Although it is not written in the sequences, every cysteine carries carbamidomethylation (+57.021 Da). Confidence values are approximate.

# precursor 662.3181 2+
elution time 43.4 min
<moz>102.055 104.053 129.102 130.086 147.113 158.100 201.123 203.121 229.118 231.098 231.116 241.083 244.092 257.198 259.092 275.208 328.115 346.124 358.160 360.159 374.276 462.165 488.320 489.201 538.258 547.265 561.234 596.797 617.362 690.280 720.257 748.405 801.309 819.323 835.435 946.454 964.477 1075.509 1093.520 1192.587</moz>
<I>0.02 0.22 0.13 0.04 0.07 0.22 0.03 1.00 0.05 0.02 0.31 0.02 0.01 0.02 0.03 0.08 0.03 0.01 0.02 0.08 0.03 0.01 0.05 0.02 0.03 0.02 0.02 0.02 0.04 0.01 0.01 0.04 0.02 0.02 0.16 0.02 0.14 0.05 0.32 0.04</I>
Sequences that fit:
1. MVEESMENVKK, 0.99
Precursor error: +0.5 ppm
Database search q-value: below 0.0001
Observed mass: 1322.622 Da
Stretches of unproven order: none
Ions assigned: [(102.055, "imm. E"), (104.053, "imm. M"), (129.102, "y(1)-18"), (130.086, "y(1)-17"), (147.113, "y(1)"), (201.123, "int. VE-28"), (203.121, "a(2)"), (229.118, "int. VE"), (231.098, "int. EE-28"), (231.116, "b(2)"), (241.083, "int. EE-18"), (244.092, "int. EN"), (257.198, "y(2)-18"), (259.092, "int. EE"), (275.208, "y(2)"), (328.115, "int. EES-18"), (346.124, "int. EES"), (358.160, "int. VEE"), (360.159, "b(3)"), (374.276, "y(3)"), (462.165, "int. SMEN"), (488.320, "y(4)"), (489.201, "b(4)"), (538.258, "y(9)-18(2+)"), (547.265, "y(9)(2+)"), (596.797, "y(10)(2+)"), (617.362, "y(5)"), (748.405, "y(6)"), (835.435, "y(7)"), (964.477, "y(8)"), (1075.509, "y(9)-18"), (1093.520, "y(9)"), (1192.587, "y(10)")]

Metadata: The study's record names Leishmania tarentolae and Trypanosoma cruzi cruzi. Cleavage enzyme: trypsin. Recorded on Q Exactive.